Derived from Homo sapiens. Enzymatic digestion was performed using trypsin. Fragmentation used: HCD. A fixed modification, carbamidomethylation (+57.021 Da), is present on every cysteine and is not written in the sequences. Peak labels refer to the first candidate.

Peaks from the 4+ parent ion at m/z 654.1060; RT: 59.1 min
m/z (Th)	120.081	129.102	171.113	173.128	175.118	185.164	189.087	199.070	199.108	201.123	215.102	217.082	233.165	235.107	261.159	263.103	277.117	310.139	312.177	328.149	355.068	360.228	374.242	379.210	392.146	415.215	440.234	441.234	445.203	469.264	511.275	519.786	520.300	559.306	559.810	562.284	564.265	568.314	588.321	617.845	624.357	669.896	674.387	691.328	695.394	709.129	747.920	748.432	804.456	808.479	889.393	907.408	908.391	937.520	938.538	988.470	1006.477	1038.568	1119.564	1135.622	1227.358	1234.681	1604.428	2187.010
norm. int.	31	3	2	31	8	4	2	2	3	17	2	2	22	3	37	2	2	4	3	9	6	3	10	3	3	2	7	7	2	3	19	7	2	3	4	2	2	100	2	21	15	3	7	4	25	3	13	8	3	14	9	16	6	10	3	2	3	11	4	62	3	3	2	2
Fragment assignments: 175.118 y1, 312.177 y2, 440.234 y3, 511.275 y4, 624.357 y5, 695.394 y6, 808.479 y7, 937.520 y8, 469.264 y8^2, 1038.568 y9, 519.786 y9^2, 1135.622 y10, 568.314 y10^2, 379.210 y10^3, 1234.681 y11, 617.845 y11^2, 674.387 y12^2, 747.920 y13^2, 804.456 y14^2, 201.123 b2, 415.215 b4, 562.284 b5, 691.328 b6, 907.408 b8, 1006.477 b9, 1119.564 b10, 559.306 y10-H2O^2, 559.810 y10-NH3^2, 889.393 b8-H2O, 988.470 b9-H2O, 173.128 a2, 171.113 int. PT-CO, 189.087 int. TD-CO, 199.070 int. TD-H2O, 199.108 int. PT, 215.102 int. VD, 217.082 int. TD, 233.165 int. LF-CO, 235.107 int. DF-CO, 261.159 int. LF, 263.103 int. DF, 277.117 int. FE, 310.139 int. PTE-H2O, 328.149 int. PTE, 360.228 int. VLF, 374.242 int. LFL, 392.146 int. DFE, 441.234 int. PTEI, 120.081 Imm-F
Plausible peptides:
1. TVVDFETDVLFLVPTEIALAQHR, 99%
Modified residues: none
Monoisotopic mass: 2612.3850 Da
Precursor mass error: +3.8 ppm
Bonds covered: 19 of 22
Order not fixed by the main ion series: T1-V2, V3-D4, T7-D8